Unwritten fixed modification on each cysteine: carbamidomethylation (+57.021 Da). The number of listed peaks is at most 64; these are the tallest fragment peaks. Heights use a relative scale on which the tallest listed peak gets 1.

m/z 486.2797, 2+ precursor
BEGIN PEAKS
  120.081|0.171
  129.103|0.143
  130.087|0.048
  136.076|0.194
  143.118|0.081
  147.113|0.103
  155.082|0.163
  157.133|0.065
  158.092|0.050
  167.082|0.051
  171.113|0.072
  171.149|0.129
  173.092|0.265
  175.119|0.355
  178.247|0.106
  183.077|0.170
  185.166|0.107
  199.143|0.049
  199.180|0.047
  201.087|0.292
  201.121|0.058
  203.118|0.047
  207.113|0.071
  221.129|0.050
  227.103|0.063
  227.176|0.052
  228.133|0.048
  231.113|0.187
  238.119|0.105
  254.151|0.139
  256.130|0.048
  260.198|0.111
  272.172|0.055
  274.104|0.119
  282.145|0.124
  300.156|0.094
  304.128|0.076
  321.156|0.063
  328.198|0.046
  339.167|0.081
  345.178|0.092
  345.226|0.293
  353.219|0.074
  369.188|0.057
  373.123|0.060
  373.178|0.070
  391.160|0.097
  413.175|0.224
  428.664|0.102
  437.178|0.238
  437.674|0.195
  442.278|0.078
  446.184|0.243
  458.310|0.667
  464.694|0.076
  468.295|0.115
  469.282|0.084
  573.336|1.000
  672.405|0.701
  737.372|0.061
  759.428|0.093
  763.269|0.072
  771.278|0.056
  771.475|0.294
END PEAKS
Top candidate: EAVVDIGIR
How sure: near certain, 99%
PTMs: none
Intensity explained: 50%
Backbone bonds with an ion: 6 of 8
Observed mass: 970.545 Da
Assigned peaks: 143.118 -> internal-AV-CO, 158.092 -> y1-NH3, 171.113 -> internal-AV, 171.149 -> internal-VV-CO, 173.092 -> a2, 175.119 -> y1, 183.077 -> b2-H2O, 199.143 -> internal-VV, 201.087 -> b2, 282.145 -> b3-H2O, 300.156 -> b3, 328.198 -> y3-NH3, 345.226 -> y3, 458.310 -> y4, 573.336 -> y5, 672.405 -> y6, 771.475 -> y7

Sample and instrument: The sample analysed here came from Moorella thermoacetica ATCC 39073. Experimental condition: strain: ATCC 39073. The digestion used trypsin. Instrument used: Orbitrap Fusion Lumos. Fragmentation used: HCD.